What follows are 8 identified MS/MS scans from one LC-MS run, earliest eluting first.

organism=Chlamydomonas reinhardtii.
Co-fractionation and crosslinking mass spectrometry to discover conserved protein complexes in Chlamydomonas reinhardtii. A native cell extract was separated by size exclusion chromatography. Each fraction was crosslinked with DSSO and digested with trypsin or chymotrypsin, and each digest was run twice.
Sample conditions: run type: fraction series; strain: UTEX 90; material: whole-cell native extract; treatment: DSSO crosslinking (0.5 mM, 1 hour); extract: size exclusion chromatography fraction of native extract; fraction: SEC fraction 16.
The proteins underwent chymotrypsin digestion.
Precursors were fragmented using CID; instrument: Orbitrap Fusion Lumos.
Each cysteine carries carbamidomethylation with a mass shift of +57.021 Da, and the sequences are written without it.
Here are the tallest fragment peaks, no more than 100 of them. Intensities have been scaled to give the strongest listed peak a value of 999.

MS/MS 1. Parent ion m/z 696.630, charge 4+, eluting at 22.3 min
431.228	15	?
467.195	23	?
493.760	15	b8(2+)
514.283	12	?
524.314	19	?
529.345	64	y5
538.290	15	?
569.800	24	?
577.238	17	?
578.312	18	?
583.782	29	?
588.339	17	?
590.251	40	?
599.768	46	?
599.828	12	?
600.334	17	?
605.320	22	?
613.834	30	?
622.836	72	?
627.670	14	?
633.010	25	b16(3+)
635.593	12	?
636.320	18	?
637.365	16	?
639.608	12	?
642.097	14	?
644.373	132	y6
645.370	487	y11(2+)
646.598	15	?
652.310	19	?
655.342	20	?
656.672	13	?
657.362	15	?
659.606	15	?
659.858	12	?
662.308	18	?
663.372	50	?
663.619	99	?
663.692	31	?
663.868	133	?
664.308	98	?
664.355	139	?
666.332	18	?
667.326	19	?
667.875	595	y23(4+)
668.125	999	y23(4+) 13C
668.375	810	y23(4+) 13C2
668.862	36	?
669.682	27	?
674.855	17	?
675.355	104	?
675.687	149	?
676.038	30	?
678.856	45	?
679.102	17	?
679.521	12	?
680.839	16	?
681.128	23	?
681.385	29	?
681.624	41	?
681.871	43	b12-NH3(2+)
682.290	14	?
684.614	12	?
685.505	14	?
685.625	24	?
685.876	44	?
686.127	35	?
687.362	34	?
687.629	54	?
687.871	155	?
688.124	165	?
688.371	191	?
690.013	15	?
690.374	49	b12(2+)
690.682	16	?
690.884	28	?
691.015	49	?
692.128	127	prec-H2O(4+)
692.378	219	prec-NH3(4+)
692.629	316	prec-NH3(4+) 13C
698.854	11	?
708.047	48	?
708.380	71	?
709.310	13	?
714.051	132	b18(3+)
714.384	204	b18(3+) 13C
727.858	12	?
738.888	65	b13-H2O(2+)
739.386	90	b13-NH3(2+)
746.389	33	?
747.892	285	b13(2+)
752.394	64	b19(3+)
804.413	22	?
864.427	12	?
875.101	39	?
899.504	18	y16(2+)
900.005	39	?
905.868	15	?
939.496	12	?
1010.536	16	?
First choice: DNRTRKTNPKAPDFVRKDDRAVAL (90%)

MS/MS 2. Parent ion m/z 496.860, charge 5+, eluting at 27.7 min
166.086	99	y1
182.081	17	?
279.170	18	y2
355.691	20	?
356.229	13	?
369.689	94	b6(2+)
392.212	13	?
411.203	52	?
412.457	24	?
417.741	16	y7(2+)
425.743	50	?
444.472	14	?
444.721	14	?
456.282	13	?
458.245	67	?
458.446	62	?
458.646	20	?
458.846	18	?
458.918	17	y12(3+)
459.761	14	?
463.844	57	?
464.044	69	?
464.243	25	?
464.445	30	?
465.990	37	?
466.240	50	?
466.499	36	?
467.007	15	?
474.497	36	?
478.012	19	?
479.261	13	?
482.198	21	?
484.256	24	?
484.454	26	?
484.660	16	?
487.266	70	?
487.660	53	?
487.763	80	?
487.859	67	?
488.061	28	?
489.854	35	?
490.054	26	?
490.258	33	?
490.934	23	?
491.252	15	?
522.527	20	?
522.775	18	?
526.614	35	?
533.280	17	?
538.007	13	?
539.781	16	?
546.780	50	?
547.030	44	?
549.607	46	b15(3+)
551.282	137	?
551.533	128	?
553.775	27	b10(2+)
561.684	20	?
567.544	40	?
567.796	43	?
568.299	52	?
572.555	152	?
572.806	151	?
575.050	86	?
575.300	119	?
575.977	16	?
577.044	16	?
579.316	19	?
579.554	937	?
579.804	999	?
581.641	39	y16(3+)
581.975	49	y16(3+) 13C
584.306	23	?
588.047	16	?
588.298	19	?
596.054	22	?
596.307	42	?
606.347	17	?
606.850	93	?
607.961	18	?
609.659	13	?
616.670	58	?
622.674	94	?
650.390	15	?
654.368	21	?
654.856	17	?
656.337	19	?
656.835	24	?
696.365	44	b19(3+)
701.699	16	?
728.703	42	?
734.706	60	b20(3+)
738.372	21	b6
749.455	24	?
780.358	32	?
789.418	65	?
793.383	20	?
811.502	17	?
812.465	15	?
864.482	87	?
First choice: VNHKCVPVGDKSSTHQKALDLF (90%)

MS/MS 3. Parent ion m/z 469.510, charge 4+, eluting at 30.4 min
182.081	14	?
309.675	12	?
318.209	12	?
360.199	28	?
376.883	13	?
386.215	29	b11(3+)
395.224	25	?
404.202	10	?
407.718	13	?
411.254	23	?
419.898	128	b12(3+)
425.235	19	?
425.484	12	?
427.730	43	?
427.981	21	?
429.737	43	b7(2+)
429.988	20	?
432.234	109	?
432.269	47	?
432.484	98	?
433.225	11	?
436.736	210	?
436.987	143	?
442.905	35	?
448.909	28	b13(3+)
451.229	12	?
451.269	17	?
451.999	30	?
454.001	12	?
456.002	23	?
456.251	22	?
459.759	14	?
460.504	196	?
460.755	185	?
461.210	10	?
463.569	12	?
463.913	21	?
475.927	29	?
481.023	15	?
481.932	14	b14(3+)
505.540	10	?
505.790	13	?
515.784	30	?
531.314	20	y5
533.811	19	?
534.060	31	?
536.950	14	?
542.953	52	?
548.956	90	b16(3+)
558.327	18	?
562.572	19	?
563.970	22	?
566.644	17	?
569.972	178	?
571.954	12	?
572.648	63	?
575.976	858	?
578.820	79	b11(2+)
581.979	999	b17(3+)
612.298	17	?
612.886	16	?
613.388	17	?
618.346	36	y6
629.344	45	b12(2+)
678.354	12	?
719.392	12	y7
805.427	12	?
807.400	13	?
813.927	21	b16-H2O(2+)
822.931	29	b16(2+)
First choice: LHSQRHVGAAVTSVNSVL (90%)

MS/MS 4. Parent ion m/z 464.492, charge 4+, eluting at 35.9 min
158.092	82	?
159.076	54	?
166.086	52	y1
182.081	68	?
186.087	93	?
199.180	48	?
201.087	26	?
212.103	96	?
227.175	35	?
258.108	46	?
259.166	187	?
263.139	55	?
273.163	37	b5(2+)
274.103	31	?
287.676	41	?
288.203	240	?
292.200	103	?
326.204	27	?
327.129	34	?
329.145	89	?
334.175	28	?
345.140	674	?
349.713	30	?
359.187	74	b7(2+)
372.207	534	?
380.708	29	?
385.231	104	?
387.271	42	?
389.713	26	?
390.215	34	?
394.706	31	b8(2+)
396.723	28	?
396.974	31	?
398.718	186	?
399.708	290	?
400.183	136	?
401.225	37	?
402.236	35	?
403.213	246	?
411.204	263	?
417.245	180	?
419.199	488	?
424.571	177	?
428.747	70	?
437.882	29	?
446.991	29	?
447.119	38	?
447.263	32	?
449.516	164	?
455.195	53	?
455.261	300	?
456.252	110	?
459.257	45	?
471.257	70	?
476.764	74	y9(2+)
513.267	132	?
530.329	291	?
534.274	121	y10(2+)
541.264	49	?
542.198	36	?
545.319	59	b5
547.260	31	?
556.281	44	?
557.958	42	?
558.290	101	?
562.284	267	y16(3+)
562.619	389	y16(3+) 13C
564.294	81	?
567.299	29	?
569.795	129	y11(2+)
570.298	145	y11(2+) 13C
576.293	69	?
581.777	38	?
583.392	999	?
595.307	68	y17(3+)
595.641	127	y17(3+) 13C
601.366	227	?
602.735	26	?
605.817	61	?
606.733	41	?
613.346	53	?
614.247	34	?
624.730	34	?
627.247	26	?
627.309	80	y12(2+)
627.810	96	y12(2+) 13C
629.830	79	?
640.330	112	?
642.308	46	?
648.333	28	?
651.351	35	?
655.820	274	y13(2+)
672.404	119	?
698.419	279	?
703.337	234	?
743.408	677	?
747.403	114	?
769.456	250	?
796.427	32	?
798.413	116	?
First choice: AVRAFGDADATRKATSAF (90%)

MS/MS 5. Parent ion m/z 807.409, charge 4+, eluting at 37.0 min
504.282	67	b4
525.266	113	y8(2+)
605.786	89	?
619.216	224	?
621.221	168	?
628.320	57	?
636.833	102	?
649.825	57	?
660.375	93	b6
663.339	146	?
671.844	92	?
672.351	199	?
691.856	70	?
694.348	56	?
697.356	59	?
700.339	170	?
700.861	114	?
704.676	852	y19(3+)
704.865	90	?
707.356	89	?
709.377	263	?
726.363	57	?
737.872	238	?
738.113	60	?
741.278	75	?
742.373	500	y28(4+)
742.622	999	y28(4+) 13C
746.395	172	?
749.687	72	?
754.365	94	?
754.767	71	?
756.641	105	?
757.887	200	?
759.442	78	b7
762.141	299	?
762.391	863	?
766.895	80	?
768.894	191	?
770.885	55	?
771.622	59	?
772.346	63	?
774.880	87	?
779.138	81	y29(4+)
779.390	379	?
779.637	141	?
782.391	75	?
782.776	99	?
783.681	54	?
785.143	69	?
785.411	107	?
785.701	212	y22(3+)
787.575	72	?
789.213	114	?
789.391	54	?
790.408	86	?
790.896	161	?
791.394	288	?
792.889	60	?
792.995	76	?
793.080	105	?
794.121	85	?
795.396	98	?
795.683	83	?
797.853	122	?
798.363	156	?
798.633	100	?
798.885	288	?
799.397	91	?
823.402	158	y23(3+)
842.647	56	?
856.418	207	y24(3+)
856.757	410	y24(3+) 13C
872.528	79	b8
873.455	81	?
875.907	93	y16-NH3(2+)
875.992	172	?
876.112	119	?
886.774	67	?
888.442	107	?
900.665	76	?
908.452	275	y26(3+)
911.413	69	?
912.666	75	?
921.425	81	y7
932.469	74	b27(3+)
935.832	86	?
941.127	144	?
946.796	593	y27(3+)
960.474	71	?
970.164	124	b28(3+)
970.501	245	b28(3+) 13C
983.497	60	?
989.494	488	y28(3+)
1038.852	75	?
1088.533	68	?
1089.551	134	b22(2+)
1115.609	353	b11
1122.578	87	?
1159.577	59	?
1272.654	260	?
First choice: IFKDGVVLGADTRSTSGSTVADKNCSKIHY (90%)

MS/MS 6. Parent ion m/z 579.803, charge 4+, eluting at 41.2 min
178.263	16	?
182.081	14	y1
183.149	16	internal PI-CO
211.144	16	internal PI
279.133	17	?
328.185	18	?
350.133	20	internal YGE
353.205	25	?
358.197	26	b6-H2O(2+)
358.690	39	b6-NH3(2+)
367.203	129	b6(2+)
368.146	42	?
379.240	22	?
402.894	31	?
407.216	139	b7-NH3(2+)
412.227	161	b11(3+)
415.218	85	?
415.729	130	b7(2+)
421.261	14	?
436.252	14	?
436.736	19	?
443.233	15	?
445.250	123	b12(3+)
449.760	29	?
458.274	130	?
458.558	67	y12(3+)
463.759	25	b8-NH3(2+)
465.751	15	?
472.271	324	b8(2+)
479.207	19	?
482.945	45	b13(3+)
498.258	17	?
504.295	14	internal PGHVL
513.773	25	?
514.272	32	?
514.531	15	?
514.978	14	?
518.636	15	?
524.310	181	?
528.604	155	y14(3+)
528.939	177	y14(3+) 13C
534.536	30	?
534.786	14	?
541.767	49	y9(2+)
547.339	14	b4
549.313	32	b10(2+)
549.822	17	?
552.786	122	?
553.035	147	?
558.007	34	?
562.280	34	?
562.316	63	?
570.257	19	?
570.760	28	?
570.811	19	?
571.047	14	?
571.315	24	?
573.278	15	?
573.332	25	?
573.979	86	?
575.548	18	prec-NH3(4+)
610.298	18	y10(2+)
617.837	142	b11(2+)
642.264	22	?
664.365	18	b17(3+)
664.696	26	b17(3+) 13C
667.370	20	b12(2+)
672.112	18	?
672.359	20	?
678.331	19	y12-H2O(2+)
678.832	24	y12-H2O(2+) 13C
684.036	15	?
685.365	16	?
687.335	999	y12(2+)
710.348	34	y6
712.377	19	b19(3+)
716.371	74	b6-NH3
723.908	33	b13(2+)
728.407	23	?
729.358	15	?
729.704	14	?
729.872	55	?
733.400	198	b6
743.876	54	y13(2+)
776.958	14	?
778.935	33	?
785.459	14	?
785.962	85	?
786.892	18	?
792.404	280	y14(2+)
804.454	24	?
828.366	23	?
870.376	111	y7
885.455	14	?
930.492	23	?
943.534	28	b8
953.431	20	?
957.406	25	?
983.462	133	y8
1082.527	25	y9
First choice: KRVYGEPIPGHVLCERVGSY (99%)

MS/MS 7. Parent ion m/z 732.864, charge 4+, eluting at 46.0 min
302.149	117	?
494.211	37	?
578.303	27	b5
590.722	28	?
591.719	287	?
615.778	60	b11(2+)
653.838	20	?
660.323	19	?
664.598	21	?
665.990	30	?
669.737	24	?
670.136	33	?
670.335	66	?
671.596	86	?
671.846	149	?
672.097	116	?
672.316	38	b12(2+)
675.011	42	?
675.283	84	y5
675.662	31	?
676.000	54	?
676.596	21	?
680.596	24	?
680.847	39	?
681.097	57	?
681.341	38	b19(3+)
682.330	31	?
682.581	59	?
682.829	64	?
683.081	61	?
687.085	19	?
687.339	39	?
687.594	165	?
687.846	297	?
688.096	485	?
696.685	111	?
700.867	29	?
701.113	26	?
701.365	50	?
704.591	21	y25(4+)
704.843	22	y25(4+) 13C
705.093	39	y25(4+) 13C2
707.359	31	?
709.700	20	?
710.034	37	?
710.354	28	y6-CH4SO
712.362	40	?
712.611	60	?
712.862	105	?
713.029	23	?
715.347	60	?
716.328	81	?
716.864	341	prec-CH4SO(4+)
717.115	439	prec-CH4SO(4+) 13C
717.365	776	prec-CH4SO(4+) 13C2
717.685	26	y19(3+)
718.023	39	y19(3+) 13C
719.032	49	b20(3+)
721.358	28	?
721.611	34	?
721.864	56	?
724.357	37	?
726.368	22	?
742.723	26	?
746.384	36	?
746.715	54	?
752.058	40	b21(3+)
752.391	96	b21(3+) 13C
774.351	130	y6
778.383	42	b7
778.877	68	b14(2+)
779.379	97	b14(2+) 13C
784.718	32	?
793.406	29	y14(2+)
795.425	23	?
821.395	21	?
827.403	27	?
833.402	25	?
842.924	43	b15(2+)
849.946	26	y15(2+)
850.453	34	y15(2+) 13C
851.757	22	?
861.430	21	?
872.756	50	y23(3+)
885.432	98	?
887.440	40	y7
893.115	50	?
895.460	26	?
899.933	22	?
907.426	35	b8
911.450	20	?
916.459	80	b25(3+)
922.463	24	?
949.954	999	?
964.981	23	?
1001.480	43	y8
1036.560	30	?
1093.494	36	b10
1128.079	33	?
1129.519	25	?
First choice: IAQHQAEEGEHINVKTAANLVKM[Oxidation]M[Oxidation]AY (90%)

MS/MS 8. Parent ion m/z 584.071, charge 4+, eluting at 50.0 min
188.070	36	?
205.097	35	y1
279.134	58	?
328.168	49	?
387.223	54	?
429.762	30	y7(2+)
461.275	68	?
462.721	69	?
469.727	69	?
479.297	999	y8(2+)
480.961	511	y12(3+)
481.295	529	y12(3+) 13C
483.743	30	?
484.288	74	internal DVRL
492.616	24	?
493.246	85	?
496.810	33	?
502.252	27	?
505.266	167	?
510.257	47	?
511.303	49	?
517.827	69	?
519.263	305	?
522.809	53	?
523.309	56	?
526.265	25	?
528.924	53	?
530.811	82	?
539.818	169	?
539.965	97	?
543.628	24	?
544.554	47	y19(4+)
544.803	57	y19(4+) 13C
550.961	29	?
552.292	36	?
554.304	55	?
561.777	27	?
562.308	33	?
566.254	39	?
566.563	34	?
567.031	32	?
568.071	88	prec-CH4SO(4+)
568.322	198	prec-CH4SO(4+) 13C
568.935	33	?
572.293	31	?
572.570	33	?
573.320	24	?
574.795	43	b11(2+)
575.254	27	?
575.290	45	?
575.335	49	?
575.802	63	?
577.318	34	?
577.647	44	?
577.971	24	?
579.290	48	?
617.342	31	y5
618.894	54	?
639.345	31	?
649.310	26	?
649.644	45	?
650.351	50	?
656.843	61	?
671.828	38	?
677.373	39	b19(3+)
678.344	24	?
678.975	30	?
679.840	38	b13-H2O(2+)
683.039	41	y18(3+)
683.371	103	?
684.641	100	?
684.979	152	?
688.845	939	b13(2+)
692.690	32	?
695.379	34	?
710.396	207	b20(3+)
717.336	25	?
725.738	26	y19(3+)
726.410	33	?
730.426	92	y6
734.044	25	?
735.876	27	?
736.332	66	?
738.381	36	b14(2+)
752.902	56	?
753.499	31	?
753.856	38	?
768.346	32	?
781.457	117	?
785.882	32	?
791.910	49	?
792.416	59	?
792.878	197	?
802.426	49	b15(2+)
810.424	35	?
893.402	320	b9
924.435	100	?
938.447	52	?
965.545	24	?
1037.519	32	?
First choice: ASKVM[Oxidation]GTSDVRLDVKLNKAVW (95%)